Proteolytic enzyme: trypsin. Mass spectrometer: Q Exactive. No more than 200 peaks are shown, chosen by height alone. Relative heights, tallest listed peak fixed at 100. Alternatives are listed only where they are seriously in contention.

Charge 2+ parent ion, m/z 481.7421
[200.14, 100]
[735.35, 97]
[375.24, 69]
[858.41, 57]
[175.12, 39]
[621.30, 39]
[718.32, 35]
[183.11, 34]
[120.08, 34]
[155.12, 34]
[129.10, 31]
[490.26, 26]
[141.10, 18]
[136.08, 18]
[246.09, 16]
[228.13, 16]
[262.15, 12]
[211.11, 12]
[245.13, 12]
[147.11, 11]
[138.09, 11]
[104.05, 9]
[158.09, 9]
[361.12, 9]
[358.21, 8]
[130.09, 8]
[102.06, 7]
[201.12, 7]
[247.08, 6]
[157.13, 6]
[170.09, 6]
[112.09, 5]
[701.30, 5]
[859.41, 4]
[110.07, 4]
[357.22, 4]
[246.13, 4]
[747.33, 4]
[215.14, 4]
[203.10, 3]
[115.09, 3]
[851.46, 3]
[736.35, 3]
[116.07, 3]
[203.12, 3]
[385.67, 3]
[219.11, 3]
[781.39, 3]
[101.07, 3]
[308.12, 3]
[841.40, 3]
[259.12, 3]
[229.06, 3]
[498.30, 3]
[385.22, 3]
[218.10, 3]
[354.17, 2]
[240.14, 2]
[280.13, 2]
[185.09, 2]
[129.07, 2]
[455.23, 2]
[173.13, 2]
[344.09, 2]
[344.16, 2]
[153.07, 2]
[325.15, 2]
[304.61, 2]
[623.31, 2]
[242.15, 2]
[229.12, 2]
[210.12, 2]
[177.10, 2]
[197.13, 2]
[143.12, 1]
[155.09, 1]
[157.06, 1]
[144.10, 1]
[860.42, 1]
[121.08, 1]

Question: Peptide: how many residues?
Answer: Length: 8 residues.

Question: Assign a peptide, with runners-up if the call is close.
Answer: {"NLNMDLSR": "very high"}

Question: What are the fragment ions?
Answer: {"104.05": "Imm-M", "112.09": "Imm-R-NH3", "158.09": "y1-NH3", "173.13": "int. LS-CO", "175.12": "y1", "183.11": "int. LS-H2O", "200.14": "a2", "201.12": "int. LS", "210.12": "b2-H2O", "211.11": "b2-NH3", "218.10": "int. NM-CO", "228.13": "b2", "229.12": "int. DL", "245.13": "y2-NH3", "246.09": "int. NM", "246.13": "y2-NH3 iso1", "247.08": "int. MD", "262.15": "y2", "325.15": "b3-NH3", "357.22": "y3-H2O", "358.21": "y3-NH3", "361.12": "int. NMD", "375.24": "y3", "490.26": "y4", "621.30": "y5", "718.32": "y6-NH3", "735.35": "y6", "736.35": "y6 iso1"}

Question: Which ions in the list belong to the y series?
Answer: y1, y2, y3, y4, y5 and y6.

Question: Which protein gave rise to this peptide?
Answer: Factor H binding protein B domain-containing protein (TPHV1_40117, A0A0B7GVB5, Treponema phagedenis), residues 217 to 224.